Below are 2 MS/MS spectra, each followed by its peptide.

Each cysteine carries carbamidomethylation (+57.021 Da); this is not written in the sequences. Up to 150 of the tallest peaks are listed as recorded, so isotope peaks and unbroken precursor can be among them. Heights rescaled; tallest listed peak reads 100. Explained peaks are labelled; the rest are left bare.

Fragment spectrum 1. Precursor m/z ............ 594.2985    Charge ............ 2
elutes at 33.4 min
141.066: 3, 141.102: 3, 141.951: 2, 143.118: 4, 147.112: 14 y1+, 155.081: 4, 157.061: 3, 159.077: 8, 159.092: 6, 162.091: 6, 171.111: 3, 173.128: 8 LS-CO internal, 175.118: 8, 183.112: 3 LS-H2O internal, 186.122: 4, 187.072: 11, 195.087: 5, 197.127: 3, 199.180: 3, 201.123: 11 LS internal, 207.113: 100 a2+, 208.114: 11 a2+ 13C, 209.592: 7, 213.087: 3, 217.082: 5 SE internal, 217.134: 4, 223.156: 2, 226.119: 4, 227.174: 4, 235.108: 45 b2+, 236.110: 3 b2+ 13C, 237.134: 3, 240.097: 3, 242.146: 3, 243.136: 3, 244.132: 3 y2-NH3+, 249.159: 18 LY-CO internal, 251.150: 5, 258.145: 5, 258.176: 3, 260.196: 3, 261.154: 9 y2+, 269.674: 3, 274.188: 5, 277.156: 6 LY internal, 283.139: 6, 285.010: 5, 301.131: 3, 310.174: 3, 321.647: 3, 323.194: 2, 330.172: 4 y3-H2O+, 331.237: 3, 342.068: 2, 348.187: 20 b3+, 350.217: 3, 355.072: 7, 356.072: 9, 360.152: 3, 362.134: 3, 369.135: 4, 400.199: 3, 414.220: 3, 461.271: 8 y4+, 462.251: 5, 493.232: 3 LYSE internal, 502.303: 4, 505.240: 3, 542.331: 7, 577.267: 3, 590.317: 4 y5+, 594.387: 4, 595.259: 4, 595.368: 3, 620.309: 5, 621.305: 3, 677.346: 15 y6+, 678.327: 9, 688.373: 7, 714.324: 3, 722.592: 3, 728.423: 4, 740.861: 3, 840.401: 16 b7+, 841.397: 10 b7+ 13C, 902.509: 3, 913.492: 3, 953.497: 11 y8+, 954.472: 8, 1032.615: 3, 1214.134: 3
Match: SFLYSELSNK
Conf.: near certain, 99%
Other candidates: -
Bond coverage: 8 of 9
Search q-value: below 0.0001
Observed mass: 1186.582 Da

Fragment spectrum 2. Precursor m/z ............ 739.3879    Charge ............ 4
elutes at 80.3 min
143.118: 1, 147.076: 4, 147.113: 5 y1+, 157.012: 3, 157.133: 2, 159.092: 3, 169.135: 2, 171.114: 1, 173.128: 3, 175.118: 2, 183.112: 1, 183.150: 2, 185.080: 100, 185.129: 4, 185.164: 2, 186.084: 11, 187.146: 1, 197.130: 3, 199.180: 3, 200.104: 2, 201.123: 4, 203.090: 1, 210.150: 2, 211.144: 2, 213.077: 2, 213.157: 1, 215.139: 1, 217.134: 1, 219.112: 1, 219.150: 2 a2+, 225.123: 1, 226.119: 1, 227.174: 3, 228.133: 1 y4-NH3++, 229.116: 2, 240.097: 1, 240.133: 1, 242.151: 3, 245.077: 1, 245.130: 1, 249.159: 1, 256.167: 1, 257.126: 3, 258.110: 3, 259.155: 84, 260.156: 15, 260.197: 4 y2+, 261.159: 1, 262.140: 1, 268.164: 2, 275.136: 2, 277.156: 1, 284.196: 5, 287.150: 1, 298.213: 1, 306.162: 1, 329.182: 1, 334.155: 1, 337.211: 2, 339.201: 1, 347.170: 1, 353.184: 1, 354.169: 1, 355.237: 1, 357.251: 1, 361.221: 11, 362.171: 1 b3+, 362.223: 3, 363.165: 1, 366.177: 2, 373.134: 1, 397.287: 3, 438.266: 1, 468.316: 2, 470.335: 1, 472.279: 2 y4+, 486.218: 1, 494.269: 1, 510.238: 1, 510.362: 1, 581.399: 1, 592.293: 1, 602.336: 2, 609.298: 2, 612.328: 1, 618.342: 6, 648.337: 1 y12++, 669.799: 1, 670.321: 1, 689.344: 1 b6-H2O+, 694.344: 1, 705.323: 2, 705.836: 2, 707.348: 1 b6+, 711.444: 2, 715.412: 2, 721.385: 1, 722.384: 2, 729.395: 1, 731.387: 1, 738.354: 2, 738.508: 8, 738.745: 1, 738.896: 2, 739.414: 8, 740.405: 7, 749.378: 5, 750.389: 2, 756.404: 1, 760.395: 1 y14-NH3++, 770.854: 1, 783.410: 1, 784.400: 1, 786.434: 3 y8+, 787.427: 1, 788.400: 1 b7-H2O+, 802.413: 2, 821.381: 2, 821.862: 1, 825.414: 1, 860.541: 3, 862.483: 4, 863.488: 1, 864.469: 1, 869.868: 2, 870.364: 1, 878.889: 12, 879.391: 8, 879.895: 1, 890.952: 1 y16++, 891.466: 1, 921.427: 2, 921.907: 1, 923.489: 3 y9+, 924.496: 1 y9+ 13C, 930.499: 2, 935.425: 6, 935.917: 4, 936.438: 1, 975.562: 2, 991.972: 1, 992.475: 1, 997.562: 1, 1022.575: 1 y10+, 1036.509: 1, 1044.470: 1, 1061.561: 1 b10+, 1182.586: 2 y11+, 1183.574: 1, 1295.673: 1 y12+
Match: VFDMLTVAALIDEQILCVHGGLSPDIK
Conf.: very likely, 90%
Other candidates: -
Bond coverage: 12 of 26
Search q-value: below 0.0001
Observed mass: 2953.522 Da

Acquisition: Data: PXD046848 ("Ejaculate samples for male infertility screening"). The sample originates from Homo sapiens. The study compares the proteome of whole ejaculate with the proteomes of seminal plasma and spermatozoa separated from the same ejaculate. The aim is to judge whether ejaculate can serve as a simple specimen for protein markers of male fertility. Semen came from three healthy normozoospermic fertile donors; each fraction was measured by label-free shotgun proteomics with technical replicate injections. Sample conditions: material: whole ejaculate; clinical group: healthy normozoospermic fertile. The proteins were cleaved with trypsin. Instrument: Q Exactive HF.